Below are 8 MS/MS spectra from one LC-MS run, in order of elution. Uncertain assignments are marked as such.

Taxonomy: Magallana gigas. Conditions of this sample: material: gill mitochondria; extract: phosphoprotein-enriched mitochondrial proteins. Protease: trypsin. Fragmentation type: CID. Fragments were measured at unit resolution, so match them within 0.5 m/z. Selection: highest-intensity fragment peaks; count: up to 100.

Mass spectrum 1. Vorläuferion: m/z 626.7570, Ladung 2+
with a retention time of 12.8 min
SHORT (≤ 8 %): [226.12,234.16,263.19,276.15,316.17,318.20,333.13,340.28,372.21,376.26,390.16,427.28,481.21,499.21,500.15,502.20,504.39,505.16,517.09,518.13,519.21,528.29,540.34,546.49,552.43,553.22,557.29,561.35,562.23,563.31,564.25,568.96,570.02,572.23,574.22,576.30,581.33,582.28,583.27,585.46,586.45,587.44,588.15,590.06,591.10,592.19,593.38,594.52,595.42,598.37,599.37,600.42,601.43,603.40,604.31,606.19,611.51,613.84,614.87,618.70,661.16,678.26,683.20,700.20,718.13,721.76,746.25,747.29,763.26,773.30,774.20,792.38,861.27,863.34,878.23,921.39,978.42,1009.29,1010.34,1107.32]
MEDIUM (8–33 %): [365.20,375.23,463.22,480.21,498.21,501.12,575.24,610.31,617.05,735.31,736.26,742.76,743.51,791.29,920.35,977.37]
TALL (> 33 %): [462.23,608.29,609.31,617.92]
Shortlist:
* C(+57.02)N(+0.98)GGQC(+57.02)ISGGNK [99%]
Mods: carbamidomethylation on C1, deamidation on N2 and carbamidomethylation on C6; Mass error: +1.8 ppm; Neutral mass: 1251.499 Da; Residues the ladder does not order: C1-N2, G10-K12
Fragment ions: 617.92 is p-H2O²⁺, 462.23 is y5, 735.31 is y7, 375.23 is y4, 575.24 is y6, 920.35 is y9, 977.37 is y10, 463.22 is y5 iso1, 791.29 is b7, 736.26 is y7 iso1, 480.21 is y10-H2O²⁺, 501.12 is b5-NH3, 661.16 is b6-NH3, 978.42 is y10 iso1, 863.34 is y8, 792.38 is b7 iso1, 518.13 is b5, 773.30 is b7-H2O, 921.39 is y9 iso1, 576.30 is y6 iso1, 878.23 is b8, 502.20 is b5-NH3 iso1, 861.27 is b8-NH3, 376.26 is y4 iso1, 390.16 is b4, 318.20 is y3, 557.29 is y6-H2O, 333.13 is b3, 678.26 is b6

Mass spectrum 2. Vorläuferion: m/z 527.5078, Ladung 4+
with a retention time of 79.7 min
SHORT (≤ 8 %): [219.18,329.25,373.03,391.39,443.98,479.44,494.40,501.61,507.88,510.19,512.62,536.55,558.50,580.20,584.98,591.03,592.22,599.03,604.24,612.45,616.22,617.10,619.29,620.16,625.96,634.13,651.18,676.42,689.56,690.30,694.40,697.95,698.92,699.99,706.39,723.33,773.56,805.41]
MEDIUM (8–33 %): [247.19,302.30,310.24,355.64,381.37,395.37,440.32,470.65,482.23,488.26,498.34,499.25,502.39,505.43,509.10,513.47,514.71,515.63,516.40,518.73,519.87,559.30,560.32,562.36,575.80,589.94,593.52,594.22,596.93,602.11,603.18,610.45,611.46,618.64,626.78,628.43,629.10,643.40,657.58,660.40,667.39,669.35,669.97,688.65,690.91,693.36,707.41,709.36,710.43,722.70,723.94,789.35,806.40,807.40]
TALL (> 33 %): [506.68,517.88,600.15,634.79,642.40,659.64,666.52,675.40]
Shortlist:
* RPPHDWPAN(+0.98)GGVIFHDYK [80%]
Neutral mass: 2106.002 Da
Fragment ions: 600.15 is b16³⁺, 659.64 is y12²⁺, 618.64 is y16³⁺, 611.46 is y11²⁺, 395.37 is b6²⁺, 310.24 is y2, 488.26 is b4, 302.30 is b5²⁺, 709.36 is y5, 789.35 is b6, 575.80 is y10²⁺, 562.36 is y4, 699.99 is b13²⁺, 773.56 is b14²⁺

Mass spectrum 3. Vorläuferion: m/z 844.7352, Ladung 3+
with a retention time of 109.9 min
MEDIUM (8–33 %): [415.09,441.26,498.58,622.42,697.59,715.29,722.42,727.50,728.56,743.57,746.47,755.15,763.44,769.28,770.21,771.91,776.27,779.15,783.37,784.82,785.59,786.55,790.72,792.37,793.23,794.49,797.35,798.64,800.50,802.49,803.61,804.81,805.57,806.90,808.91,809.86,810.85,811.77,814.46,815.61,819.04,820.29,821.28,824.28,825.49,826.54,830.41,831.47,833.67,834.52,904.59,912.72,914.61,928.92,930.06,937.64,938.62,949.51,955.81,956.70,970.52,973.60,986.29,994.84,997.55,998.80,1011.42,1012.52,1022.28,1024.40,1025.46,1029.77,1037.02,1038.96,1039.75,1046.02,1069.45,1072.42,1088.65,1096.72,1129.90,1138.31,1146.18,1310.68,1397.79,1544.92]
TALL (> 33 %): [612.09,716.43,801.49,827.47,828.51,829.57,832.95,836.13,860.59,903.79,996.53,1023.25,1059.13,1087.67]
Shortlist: no reliable match
Neutral mass: 2531.184 Da

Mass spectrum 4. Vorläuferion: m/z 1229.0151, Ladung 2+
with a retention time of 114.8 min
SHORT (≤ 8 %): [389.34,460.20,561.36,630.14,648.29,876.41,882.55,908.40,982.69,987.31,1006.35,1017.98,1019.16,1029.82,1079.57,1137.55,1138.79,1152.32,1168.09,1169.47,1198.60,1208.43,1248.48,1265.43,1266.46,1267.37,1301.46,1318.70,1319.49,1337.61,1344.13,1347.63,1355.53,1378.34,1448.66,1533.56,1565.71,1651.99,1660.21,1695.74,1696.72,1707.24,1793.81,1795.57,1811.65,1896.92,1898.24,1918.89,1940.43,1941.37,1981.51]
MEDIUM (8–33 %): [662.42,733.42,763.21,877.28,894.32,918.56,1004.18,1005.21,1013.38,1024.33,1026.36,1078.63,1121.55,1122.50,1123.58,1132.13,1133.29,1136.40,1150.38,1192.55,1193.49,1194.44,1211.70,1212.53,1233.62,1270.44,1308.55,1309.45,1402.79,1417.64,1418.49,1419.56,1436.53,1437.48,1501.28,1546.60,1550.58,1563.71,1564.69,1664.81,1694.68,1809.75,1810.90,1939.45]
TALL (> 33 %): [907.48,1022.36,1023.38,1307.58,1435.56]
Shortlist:
* NADMSEDMQQDAVDC(+71.04)ATTALEK [90%]
Mods: propionamide on C15; Mass error: +0.6 ppm; Neutral mass: 2456.016 Da; Residues the ladder does not order: N1-A2, D3-M4, S5-E6, V13-D14, L20-K22
Fragment ions: 1022.36 is b9, 1435.56 is b13 or y13, 1307.58 is y12, 1023.38 is b9 iso1, 907.48 is y8, 1418.49 is b13-NH3, 1121.55 is y10, 1550.58 is b14, 1136.40 is y20²⁺, 1419.56 is b13-NH3 iso1, 1192.55 is y11, 662.42 is y6, 1563.71 is y14, 1122.50 is y10 iso1, 1193.49 is y11 iso1, 877.28 is b8-NH3, 1308.55 is y12 iso1, 1809.75 is y16, 1564.69 is y14 iso1, 1150.38 is b10, 1694.68 is y15, 733.42 is y7, 1417.64 is y13-H2O or b13-H2O, 1546.60 is y14-NH3, 1810.90 is y16 iso1, 1013.38 is y18²⁺, 763.21 is b7, 894.32 is b8, 1695.74 is y15 iso1, 876.41 is b8-H2O, 1795.57 is b16, 460.20 is y4, 908.40 is y8 iso1, 561.36 is y5, 389.34 is y3, 1533.56 is b14-NH3, 630.14 is b6-H2O, 1248.48 is b11-NH3, 1265.43 is b11, 648.29 is b6

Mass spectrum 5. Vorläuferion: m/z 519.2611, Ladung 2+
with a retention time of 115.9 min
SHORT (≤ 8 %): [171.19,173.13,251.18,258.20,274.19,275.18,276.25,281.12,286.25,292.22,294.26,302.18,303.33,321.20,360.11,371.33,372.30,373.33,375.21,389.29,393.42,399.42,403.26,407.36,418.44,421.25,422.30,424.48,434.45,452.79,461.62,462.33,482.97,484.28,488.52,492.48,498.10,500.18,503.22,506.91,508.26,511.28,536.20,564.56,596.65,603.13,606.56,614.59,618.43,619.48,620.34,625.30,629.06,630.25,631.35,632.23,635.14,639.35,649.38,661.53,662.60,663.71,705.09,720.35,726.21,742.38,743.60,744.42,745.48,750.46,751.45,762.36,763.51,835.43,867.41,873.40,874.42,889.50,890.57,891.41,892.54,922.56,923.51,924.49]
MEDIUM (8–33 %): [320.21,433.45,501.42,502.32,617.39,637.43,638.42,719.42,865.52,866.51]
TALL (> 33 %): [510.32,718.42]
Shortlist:
* N(+0.98)GFTDLLEK [98%]
Mods: deamidation on N1; Mass error: -0.0 ppm; Neutral mass: 1036.508 Da; Residues the ladder does not order: none
Fragment ions: 510.32 is p-H2O²⁺, 718.42 is y6, 433.45 is y7²⁺, 719.42 is y6 iso1, 617.39 is y5, 865.52 is y7, 320.21 is b3, 502.32 is y4, 866.51 is y7 iso1, 618.43 is y5 iso1, 421.25 is b4, 891.41 is b8, 389.29 is y3, 403.26 is b4-H2O, 922.56 is y8, 762.36 is b7, 508.26 is a5, 744.42 is b7-H2O, 873.40 is b8-H2O, 292.22 is a3, 371.33 is y3-H2O, 631.35 is b6-H2O, 649.38 is b6, 258.20 is y2-H2O, 173.13 is b2, 892.54 is b8 iso1, 302.18 is b3-H2O, 763.51 is b7 iso1, 422.30 is b4 iso1, 632.23 is b6-H2O iso1

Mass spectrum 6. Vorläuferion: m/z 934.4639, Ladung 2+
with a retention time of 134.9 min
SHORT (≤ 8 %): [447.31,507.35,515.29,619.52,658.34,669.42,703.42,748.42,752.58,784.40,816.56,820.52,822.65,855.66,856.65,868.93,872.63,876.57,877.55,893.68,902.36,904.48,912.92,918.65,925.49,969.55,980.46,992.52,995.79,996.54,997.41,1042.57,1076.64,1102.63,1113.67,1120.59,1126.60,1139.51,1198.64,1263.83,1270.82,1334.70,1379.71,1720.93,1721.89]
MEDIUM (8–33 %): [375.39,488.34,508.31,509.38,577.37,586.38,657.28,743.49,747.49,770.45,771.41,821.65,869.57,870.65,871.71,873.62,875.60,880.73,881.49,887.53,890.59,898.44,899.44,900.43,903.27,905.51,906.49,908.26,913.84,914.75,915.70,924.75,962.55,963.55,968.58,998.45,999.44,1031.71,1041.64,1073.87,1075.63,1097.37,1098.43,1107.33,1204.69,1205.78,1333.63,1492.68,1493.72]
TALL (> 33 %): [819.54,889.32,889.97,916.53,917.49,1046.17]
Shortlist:
* FASEVEELSQQMIDLK with an M+1 precursor [90%]
Mods: none; Neutral mass: 1866.913 Da (M+1 peak); Residues the ladder does not order: F1-V5, D14-L15
Fragment ions: 962.55 is y8, 963.55 is y8 iso1, 905.51 is b8, 1492.68 is b13, 1075.63 is y9, 875.60 is y7, 375.39 is y3, 1333.63 is y11, 747.49 is y6, 887.53 is b8-H2O, 1493.72 is b13 iso1, 906.49 is b8 iso1, 1204.69 is y10, 488.34 is y4, 1120.59 is b10, 1379.71 is b12, 619.52 is y5, 1334.70 is y11 iso1, 877.55 is a8, 1720.93 is b15, 1102.63 is b10-H2O, 1076.64 is y9 iso1, 876.57 is y7 iso1, 748.42 is y6 iso1, 992.52 is b9, 1721.89 is b15 iso1

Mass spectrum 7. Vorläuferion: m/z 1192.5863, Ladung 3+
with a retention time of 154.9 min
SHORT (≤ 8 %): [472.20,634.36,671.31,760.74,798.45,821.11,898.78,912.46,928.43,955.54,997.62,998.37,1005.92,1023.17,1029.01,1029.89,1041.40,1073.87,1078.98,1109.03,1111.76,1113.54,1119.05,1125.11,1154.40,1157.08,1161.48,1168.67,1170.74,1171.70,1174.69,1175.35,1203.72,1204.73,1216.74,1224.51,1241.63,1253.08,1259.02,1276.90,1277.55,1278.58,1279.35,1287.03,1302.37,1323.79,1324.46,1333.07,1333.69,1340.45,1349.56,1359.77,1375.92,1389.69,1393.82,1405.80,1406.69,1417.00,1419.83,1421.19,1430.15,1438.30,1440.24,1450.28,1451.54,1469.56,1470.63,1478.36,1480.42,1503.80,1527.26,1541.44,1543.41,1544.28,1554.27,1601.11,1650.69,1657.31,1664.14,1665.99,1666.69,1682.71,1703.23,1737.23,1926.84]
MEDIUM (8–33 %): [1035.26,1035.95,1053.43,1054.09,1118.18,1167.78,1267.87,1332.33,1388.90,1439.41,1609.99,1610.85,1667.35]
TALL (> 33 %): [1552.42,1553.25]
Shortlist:
* NELDPETLEEAVEPVLFEDKPTGQFIINMEK with an M+1 precursor [90%]
Mods: none; Neutral mass: 3574.737 Da (M+1 peak); Residues the ladder does not order: N1-L3, P5-E6, E10-A11, P14-V15, L16-D19, K20-K31
Fragment ions: 1552.42 is y27²⁺, 1609.99 is y28²⁺, 1332.33 is y23²⁺ or b24-H2O²⁺, 1267.87 is y22²⁺, 1035.26 is y27³⁺, 1388.90 is y24²⁺, 1118.18 is y19²⁺, 1439.41 is y25²⁺, 1167.78 is y20²⁺, 1053.43 is y18²⁺, 955.54 is y16²⁺, 1241.63 is b11, 1469.56 is b13, 1041.40 is b9, 1470.63 is b13 iso1, 912.46 is b8, 472.20 is b4, 1405.80 is y12, 1406.69 is y12 iso1

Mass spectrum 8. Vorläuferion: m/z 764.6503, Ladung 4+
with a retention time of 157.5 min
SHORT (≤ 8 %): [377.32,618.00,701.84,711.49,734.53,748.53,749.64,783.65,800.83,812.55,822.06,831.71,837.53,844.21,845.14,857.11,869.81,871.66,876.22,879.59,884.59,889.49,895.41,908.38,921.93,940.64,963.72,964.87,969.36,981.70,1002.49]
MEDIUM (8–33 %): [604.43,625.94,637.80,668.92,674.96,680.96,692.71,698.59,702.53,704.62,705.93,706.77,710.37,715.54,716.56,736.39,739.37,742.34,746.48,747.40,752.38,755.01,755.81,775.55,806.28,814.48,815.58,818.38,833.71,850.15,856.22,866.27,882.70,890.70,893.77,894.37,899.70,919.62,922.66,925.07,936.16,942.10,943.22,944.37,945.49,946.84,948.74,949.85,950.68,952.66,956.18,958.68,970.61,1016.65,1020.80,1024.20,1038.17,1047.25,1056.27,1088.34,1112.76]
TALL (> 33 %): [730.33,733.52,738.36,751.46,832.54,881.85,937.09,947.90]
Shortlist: not identified
Neutral mass: 3054.572 Da